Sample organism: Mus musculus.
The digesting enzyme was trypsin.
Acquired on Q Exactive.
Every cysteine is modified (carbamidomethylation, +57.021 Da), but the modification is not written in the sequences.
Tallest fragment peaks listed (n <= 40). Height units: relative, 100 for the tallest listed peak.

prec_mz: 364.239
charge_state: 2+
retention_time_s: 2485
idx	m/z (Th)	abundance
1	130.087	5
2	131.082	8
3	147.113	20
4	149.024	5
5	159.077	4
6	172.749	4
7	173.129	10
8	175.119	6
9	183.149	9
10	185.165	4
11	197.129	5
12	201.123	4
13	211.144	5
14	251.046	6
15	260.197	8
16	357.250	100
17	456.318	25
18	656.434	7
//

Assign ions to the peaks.
147.113 [y1]; 260.197 [y2]; 357.250 [y3]; 456.318 [y4]; 656.434 [y6]; 159.077 [b2]; 130.087 [y1-NH3]; 131.082 [a2]; 173.129 [SL-CO internal]; 183.149 [PL-CO internal]; 197.129 [VP internal]; 201.123 [SL internal]; 211.144 [PL internal]

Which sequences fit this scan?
{"ASLVPLK": "near certain"}

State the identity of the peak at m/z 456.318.
The identity of the m/z 456.318 peak is y4: the last 4 residues (VPLK), charge 1+.

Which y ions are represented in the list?
y1, y2, y3, y4 and y6.

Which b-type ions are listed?
b2.